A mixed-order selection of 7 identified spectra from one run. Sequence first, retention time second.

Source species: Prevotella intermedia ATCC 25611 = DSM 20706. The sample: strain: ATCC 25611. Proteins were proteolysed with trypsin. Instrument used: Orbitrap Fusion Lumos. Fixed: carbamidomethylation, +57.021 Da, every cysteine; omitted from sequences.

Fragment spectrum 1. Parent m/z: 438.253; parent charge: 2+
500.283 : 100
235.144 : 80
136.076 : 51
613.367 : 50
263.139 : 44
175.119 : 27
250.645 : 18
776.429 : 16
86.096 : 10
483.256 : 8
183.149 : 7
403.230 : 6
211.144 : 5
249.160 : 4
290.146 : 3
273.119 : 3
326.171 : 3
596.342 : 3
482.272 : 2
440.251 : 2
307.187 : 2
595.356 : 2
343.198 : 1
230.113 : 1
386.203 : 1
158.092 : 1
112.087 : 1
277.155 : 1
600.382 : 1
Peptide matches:
#1 VYLPIDR - 0.99
Explained peaks: {"86.096": "imm L/I", "112.087": "imm R-NH3", "136.076": "imm Y", "158.092": "y1-NH3", "175.119": "y1", "183.149": "int. LP-CO", "211.144": "int. LP", "235.144": "a2", "249.160": "int. YL-CO", "250.645": "y4²⁺", "263.139": "b2", "273.119": "y2-NH3", "277.155": "int. YL", "290.146": "y2", "307.187": "y5²⁺", "326.171": "int. PID", "386.203": "y3-NH3", "403.230": "y3", "482.272": "y4-H2O", "483.256": "y4-NH3", "500.283": "y4", "595.356": "y5-H2O", "596.342": "y5-NH3", "613.367": "y5", "776.429": "y6"}
Elution time: 35.5 minutes

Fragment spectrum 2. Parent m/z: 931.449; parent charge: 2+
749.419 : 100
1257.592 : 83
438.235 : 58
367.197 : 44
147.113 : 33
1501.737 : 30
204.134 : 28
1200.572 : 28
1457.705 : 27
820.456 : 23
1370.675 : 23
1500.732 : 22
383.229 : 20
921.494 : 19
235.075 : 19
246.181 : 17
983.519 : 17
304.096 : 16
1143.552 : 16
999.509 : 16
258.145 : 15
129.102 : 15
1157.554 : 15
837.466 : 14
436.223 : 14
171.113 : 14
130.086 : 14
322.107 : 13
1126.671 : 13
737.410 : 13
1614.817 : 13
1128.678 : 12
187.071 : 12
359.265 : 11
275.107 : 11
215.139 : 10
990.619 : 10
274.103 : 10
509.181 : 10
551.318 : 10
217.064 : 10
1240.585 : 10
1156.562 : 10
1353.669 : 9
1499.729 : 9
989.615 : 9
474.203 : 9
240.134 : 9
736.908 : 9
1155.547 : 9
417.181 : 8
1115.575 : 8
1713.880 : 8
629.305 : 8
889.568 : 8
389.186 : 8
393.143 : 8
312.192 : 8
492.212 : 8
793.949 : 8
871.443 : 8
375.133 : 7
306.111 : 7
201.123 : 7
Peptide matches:
#1 VASM[Oxidation]SLGGCYAPTIAYGK - 0.90
Explained peaks: {"129.102": "y1-H2O", "130.086": "y1-NH3", "147.113": "y1", "171.113": "b2", "201.123": "int. SL", "204.134": "y2", "215.139": "int. TI", "217.064": "int. SM[Oxidation]-H2O", "235.075": "int. SM[Oxidation]", "240.134": "b3-H2O", "258.145": "b3", "304.096": "int. SM[Oxidation]S-H2O", "306.111": "int. ASM[Oxidation]", "312.192": "int. PTI", "322.107": "int. SM[Oxidation]S", "367.197": "y3", "383.229": "int. APTI", "393.143": "int. ASM[Oxidation]S", "438.235": "y4", "474.203": "b5-H2O", "492.212": "b5", "551.318": "y5", "629.305": "y12²⁺", "749.419": "y7", "820.456": "y8", "983.519": "y9", "1143.552": "y10", "1200.572": "y11", "1257.592": "y12", "1370.675": "y13", "1457.705": "y14"}
Elution time: 38.3 minutes

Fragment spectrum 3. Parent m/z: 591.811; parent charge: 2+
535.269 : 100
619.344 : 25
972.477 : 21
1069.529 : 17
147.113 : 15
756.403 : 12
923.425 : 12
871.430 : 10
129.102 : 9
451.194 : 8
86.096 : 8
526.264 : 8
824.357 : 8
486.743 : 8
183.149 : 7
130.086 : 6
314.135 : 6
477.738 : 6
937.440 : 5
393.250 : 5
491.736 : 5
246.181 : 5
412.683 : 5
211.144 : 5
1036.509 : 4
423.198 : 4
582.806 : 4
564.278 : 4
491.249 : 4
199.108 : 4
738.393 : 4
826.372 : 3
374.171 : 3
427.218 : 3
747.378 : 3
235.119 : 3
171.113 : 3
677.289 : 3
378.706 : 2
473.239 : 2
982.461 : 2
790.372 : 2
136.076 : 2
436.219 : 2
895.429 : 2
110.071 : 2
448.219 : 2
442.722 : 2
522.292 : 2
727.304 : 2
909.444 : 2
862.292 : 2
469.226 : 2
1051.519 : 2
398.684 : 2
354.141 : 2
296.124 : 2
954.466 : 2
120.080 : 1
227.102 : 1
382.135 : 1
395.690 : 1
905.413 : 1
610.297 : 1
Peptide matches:
#1 IPTDHPEFVK - 0.99
Explained peaks: {"86.096": "imm L/I", "110.071": "imm H", "120.080": "imm F", "129.102": "y1-H2O", "130.086": "y1-NH3", "147.113": "y1", "171.113": "int. PT-CO", "183.149": "a2", "199.108": "int. PT", "211.144": "b2", "227.102": "int. PE", "235.119": "int. HP", "246.181": "y2", "296.124": "int. PTD-H2O", "314.135": "int. PTD", "354.141": "int. TDH", "374.171": "int. PEF", "378.706": "y6²⁺", "393.250": "y3", "395.690": "b7²⁺", "427.218": "b4", "436.219": "y7²⁺", "451.194": "int. PTDH", "469.226": "b8²⁺", "473.239": "int. PEFV", "477.738": "y8-H2O²⁺", "486.743": "y8²⁺", "522.292": "y4", "526.264": "y9-H2O²⁺", "535.269": "y9²⁺", "564.278": "b5", "582.806": "parent-H2O²⁺", "619.344": "y5", "677.289": "int. PTDHPE", "738.393": "y6-H2O", "756.403": "y6", "790.372": "b7", "871.430": "y7", "909.444": "a8", "937.440": "b8", "954.466": "y8-H2O", "972.477": "y8", "1036.509": "b9", "1051.519": "y9-H2O", "1069.529": "y9"}
Elution time: 27.0 minutes

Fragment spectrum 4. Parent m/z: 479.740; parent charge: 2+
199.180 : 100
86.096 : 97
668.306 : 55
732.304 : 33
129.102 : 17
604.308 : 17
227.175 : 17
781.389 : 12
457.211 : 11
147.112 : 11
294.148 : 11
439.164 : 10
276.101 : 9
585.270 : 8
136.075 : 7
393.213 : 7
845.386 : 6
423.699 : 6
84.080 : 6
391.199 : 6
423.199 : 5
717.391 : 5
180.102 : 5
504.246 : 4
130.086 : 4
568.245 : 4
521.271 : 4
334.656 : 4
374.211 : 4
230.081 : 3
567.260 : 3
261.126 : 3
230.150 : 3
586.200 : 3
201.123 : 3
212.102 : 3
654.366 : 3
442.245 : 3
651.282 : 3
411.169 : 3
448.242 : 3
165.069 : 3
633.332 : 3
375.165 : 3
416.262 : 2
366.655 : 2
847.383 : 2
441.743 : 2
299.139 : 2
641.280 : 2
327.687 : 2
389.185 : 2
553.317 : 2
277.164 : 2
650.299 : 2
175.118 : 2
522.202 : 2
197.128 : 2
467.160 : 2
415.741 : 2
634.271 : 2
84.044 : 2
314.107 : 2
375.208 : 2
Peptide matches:
#1 LIM[Oxidation]QYM[Oxidation]K - 0.99
Explained peaks: {"84.044": "imm Q-NH3", "84.080": "imm K-NH3", "86.096": "imm L/I", "129.102": "y1-H2O", "130.086": "y1-NH3", "136.075": "imm Y", "147.112": "y1", "199.180": "a2", "227.175": "b2", "230.150": "y2-CH4SO", "261.126": "int. IM[Oxidation]", "276.101": "int. M[Oxidation]Q", "294.148": "y2", "334.656": "y5-CH4SO²⁺", "366.655": "y5²⁺", "374.211": "b3", "389.185": "int. IM[Oxidation]Q", "391.199": "y6-CH4SO²⁺", "393.213": "y3-CH4SO", "423.199": "y6²⁺", "439.164": "int. M[Oxidation]QY", "457.211": "y3", "521.271": "y4-CH4SO", "567.260": "y4-H2O", "568.245": "y4-NH3", "585.270": "y4", "586.200": "int. M[Oxidation]QYM[Oxidation]", "668.306": "y5-CH4SO", "732.304": "y5", "781.389": "y6-CH4SO", "845.386": "y6"}
Elution time: 23.1 minutes

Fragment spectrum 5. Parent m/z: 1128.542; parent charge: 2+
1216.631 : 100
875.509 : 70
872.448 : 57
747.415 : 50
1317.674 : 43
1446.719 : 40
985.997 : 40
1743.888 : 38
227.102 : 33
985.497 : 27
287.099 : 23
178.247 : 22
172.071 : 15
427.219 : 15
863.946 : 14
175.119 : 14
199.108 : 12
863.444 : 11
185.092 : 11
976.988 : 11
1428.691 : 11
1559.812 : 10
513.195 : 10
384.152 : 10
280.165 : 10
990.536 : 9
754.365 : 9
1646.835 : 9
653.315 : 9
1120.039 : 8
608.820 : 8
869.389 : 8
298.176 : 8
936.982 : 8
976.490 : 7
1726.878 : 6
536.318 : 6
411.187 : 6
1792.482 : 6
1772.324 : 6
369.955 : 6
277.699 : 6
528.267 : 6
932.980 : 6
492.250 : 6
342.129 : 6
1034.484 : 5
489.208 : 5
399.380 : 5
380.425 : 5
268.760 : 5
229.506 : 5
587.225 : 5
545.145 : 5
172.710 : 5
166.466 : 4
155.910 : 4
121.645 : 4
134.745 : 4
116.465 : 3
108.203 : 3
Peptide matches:
#1 NGDPEPSIETPEDKPNFTLR - 0.99
Explained peaks: {"172.071": "b2", "175.119": "y1", "185.092": "int. PS", "199.108": "int. TP", "227.102": "int. PE", "280.165": "int. PSI-H2O", "287.099": "b3", "298.176": "int. PSI", "342.129": "int. DPE", "384.152": "b4", "411.187": "int. PEPS", "427.219": "int. EPSI", "513.195": "b5", "528.267": "int. PSIET", "536.318": "y4", "608.820": "y10²⁺", "653.315": "int. PEPSIE", "747.415": "y6", "863.444": "y15-H2O²⁺", "863.946": "y15-H2O²⁺ 13C", "872.448": "y15²⁺", "875.509": "y7", "976.490": "y17-H2O²⁺", "976.988": "y17-NH3²⁺", "985.497": "y17²⁺", "985.997": "y17²⁺ 13C", "990.536": "y8", "1216.631": "y10", "1317.674": "y11", "1446.719": "y12", "1559.812": "y13", "1646.835": "y14", "1726.878": "y15-NH3", "1743.888": "y15"}
Elution time: 37.3 minutes

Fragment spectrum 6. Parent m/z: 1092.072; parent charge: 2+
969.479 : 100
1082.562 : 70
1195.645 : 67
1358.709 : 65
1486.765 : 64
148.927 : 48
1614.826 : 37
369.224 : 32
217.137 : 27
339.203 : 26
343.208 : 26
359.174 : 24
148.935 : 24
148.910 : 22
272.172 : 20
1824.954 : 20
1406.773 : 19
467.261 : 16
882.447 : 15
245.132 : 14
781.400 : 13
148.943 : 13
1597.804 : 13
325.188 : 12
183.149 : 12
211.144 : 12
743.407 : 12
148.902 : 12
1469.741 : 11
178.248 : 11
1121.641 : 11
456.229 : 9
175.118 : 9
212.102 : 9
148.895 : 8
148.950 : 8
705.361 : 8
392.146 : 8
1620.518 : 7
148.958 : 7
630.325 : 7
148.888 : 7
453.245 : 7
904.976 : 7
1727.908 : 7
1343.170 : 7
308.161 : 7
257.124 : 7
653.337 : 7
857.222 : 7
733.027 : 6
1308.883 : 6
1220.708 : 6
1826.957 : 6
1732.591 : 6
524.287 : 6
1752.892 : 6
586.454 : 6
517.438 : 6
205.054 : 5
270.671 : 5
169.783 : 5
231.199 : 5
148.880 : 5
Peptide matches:
#1 MINPLQQYLISTQYFAPR - 0.99
Explained peaks: {"175.118": "y1", "183.149": "int. PL-CO", "211.144": "int. PL", "212.102": "int. NP", "217.137": "a2", "245.132": "b2", "257.124": "int. QQ", "272.172": "y2", "325.188": "int. INP", "339.203": "int. PLQ", "343.208": "y3", "359.174": "b3", "453.245": "int. NPLQ", "456.229": "b4", "467.261": "int. PLQQ", "630.325": "int. PLQQY", "653.337": "y5", "743.407": "int. PLQQYL", "781.400": "y6", "882.447": "y7", "969.479": "y8", "1082.562": "y9", "1195.645": "y10", "1358.709": "y11", "1469.741": "y12-NH3", "1486.765": "y12", "1597.804": "y13-NH3", "1614.826": "y13", "1727.908": "y14", "1824.954": "y15"}
Probable second peptide in the scan: DFEVTALGEVGLLNNQIPPR (2+), giving y3 369.224, b3 392.146, y10 1121.641, y11 1220.708, y13 1406.773
Elution time: 57.8 minutes

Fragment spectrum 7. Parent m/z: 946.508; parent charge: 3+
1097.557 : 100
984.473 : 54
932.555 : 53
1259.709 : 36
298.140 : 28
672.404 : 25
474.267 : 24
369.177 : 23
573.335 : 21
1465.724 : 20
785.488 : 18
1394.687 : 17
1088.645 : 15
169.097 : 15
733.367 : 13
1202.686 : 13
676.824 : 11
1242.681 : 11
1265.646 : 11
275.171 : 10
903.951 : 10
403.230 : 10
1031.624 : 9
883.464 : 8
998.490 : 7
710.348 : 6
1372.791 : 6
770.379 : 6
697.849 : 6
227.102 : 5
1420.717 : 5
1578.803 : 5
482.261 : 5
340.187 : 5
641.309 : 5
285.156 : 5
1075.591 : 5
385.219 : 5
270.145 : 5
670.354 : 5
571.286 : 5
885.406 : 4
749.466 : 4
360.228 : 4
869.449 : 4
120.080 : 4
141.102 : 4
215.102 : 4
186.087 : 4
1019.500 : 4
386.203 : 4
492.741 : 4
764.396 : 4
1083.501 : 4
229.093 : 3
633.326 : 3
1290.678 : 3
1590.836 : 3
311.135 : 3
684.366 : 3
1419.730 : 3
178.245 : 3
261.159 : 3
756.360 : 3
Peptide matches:
#1 VDAQADRIDIPAEALGNGVFIVVAQGAK - 0.99
Explained peaks: {"120.080": "imm F", "141.102": "int. PA-CO", "169.097": "int. PA", "186.087": "int. QG", "215.102": "b2", "229.093": "int. GNG", "261.159": "int. FI", "275.171": "y3", "285.156": "int. LGN", "298.140": "int. PAE", "360.228": "int. VFI", "369.177": "int. PAEA", "385.219": "y4-H2O", "386.203": "y4-NH3", "403.230": "y4", "474.267": "y5", "482.261": "int. PAEAL", "492.741": "b9²⁺", "573.335": "y6", "633.326": "b12²⁺", "672.404": "y7", "697.849": "b13²⁺", "733.367": "b14²⁺", "756.360": "b7", "785.488": "y8", "869.449": "b8", "903.951": "b18²⁺", "932.555": "y9", "984.473": "b9", "1031.624": "y10", "1088.645": "y11", "1097.557": "b10", "1202.686": "y12", "1242.681": "y13-NH3", "1259.709": "y13", "1265.646": "b12", "1372.791": "y14", "1394.687": "b13", "1465.724": "b14", "1578.803": "b15"}
Elution time: 54.2 minutes